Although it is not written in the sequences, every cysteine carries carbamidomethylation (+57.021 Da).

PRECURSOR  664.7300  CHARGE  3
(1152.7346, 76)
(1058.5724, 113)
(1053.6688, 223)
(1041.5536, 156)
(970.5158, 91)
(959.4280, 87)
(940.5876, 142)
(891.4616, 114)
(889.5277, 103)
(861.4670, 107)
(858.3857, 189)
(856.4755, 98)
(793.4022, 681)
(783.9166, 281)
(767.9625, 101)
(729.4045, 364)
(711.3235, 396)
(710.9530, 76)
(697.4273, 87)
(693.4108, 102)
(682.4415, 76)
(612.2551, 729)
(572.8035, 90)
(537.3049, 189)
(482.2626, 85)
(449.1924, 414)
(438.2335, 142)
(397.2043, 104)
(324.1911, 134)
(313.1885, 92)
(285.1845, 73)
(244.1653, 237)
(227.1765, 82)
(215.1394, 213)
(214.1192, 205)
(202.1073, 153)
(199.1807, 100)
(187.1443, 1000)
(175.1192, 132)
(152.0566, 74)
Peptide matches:
- TISGVN[Deamidated]GPLVILENVKLPK, tentative
Measured neutral mass: 1991.168 Da
Ion assignments: 244.1653 -> y2 +PK, 940.5876 -> y8, 1053.6688 -> y9 +I, 1152.7346 -> y10 +V, 767.9625 -> y14²⁺, 889.5277 -> y17²⁺ +SGV, 215.1394 -> b2 +TI, 187.1443 -> a2

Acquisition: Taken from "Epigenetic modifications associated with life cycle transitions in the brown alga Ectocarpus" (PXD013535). Organism of origin: Ectocarpus siliculosus. Experimental condition: strain: Ec32; material: histones from isolated nuclei; extract: acid-extracted histones, SDS-PAGE gel band, protease digest. Proteins were proteolysed with trypsin. Instrument: Q Exactive HF-X (fragmentation by HCD).